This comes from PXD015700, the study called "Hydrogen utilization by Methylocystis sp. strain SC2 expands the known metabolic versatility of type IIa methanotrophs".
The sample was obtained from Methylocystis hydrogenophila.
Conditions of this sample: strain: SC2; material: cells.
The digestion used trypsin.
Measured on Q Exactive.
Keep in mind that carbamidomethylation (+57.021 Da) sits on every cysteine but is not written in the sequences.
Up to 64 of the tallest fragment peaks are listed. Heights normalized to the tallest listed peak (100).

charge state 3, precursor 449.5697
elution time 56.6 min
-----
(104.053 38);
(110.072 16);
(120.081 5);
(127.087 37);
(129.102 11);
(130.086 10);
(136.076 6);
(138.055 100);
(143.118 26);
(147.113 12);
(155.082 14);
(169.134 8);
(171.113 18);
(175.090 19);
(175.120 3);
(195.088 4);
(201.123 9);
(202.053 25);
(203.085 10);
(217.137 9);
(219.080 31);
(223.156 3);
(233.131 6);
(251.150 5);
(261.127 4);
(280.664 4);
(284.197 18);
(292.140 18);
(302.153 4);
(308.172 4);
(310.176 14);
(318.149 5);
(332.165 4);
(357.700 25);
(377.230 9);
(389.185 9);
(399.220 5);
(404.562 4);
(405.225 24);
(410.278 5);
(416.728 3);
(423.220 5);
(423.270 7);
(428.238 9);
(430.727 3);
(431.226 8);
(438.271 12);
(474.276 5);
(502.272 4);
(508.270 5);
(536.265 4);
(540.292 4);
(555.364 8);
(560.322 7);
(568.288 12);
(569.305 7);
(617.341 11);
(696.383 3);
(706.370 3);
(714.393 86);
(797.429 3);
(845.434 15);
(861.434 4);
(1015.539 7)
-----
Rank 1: AM[Oxidation]LGIMPGHIYK
Assignment confidence: near certain, 99%
Mods: oxidation on M2
Precursor error: -1.0 ppm
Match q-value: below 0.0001
Protein match: Succinate--CoA ligase [ADP-forming] subunit alpha (sucD, A0ABX6EIT5)
Protein positions: 137-148
Observed mass: 1345.687 Da
Stretches of unproven order: A1-M2, H9-I10
Annotated peaks:
- 147.113: y1
- 310.176: y2
- 560.322: y4
- 280.664: y4 2+
- 617.341: y5
- 714.393: y6
- 357.700: y6 2+
- 845.434: y7
- 423.220: y7 2+
- 1015.539: y9
- 508.270: y9 2+
- 219.080: b2
- 332.165: b3
- 389.185: b4
- 502.272: b5
- 129.102: y1-H2O
- 130.086: y1-NH3
- 155.082: b2-CH4SO
- 438.271: b5-CH4SO
- 474.276: a5
- 428.238: parent-CH4SO 3+
- 284.197: LGI internal
- 292.140: PGH internal
- 302.153: GIM internal
- 308.172: GHI internal
- 318.149: M[Oxidation]LG internal
- 405.225: PGHI internal
- 568.288: PGHIY internal
- 104.053: Imm-M
- 110.072: Imm-H
- 136.076: Imm-Y